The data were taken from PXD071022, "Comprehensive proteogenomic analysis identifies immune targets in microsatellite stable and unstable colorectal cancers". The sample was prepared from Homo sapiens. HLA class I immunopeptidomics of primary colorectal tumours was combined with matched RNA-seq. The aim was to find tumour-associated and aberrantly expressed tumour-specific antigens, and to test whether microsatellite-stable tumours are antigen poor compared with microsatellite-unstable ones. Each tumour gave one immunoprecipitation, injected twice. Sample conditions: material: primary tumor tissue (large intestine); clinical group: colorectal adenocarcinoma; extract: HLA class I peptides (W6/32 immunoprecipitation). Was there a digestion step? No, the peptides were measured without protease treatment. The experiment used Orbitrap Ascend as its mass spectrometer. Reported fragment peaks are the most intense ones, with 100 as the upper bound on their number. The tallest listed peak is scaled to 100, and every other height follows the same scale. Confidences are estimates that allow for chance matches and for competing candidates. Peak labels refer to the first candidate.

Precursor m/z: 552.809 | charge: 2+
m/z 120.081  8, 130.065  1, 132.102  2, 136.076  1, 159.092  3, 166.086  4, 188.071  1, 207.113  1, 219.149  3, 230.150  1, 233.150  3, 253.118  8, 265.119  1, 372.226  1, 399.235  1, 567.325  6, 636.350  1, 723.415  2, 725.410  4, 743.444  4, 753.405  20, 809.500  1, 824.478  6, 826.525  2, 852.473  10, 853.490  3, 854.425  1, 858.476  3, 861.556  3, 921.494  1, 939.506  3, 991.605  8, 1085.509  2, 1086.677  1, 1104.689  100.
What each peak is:
* 120.081 = immonium F
* 743.444 = y6
* 159.092 = immonium W
* 858.476 = y7
* 219.149 = a2
* 372.226 = y6 2+
What it could be:
* VFDPVTKLW (0.90)
Modified residues: none | Chemical formula: C55H81N11O13 | Monoisotopic mass: 1103.6015 Da | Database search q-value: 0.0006 | From protein: Influenza virus NS1A-binding protein (IVNS1ABP, Q9Y6Y0) | Location: 484-492 | Species: Homo sapiens | Observed mass: 1103.603 Da | Order taken from the database: V1-F2, P4-W9
Probable co-eluting peptide: RELPAWVSF, charge 2, m/z 552.80; its peaks: y1 166.086, y2 253.118, b3 399.235, b5 567.325, b6 753.405, b7 852.473, b8 939.506